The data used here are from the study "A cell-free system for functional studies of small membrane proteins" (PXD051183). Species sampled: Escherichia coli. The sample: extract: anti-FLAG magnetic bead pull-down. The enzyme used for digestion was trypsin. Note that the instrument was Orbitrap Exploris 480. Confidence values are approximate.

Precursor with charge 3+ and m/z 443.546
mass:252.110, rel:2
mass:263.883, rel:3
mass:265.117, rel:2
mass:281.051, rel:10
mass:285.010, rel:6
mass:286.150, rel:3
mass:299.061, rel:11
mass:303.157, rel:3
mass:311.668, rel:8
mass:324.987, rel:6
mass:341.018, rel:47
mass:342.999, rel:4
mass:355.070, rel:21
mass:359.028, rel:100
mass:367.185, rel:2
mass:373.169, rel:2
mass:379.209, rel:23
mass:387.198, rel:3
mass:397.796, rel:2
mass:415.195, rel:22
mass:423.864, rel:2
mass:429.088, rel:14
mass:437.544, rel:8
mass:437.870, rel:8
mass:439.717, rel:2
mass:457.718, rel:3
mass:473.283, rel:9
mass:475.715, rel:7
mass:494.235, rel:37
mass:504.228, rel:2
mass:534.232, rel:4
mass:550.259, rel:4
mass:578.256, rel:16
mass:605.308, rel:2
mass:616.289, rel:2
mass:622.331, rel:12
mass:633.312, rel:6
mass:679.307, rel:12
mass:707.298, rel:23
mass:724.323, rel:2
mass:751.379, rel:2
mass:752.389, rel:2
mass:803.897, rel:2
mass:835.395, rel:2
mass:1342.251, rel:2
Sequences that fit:
1. REEYEKDFGR (confident)
Calculated mass: 1327.6157 Da
From protein: Threonine/serine transporter TdcC (tdcC, P0AAD9)
Measured neutral mass: 1327.616 Da
Peak labels: b2+ at 286.150; y5-NH3++ at 303.157; y5++ at 311.668; y6-H2O++ at 367.185; internal EKD at 373.169; y3+ at 379.209; a3+ at 387.198; b3+ at 415.195; precursor-H2O+++ at 437.544; precursor-NH3+++ at 437.870; y7++ at 457.718; b7++ at 475.715; y4+ at 494.235; a4+ at 550.259; b4+ at 578.256; y5-NH3+ at 605.308; y5+ at 622.331; a5+ at 679.307; b5+ at 707.298; y6+ at 751.379; b6+ at 835.395